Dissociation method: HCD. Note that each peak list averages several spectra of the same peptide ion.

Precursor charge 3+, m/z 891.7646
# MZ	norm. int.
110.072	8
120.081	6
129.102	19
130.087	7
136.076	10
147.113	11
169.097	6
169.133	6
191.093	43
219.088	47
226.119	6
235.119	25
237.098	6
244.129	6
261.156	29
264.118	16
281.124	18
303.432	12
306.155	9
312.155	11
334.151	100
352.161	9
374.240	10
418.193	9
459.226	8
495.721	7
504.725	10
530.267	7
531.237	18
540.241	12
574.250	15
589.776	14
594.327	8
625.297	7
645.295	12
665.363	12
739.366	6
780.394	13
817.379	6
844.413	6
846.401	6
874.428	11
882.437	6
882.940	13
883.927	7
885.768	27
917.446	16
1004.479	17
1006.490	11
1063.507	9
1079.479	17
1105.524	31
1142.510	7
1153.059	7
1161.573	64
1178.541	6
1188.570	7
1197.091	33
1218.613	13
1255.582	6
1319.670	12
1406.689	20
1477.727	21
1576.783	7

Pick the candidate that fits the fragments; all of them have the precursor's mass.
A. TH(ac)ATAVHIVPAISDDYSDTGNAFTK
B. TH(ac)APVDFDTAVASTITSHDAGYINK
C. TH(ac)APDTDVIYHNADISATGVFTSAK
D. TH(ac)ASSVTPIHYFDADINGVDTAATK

(B)
Count of matched b and y ions: 6 for A, 21 for B, 8 for C and 7 for D.

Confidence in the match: 99%
Peaks accounted for: 334.151: b3-18, 1161.573: y22^2, 1197.091: y23^2, 1105.524: y10, 261.156: y2, 885.768: prec-18^3, 1477.727: y14, 1406.689: y13, 129.102: y1-18, 281.124: b2, 1079.479: b10-18, 1004.479: y9, 917.446: y8, 574.250: int PVDFD, 589.776: b11-18^2, 780.394: y7, 1218.613: y11, 645.295: b6-18, 540.241: b10-18^2, 665.363: y6, 1319.670: y12, 147.113: y1, 312.155: int PVD, 374.240: y3, 136.076: immonium Y, 504.725: b9-18^2, 1063.507: y20^2, 352.161: b3, 594.327: y5, 459.226: y8^2, 110.072: immonium H, 1153.059: y22-17^2, 1188.570: y23-17^2, 625.297: b12-18^2, 1576.783: y15, 130.087: y1-17, 530.267: b5-18, 739.366: y14^2, 1255.582: b24-17^2, 120.081: immonium F, 169.097: int AP, 244.129: y2-17, 1178.541: b11-18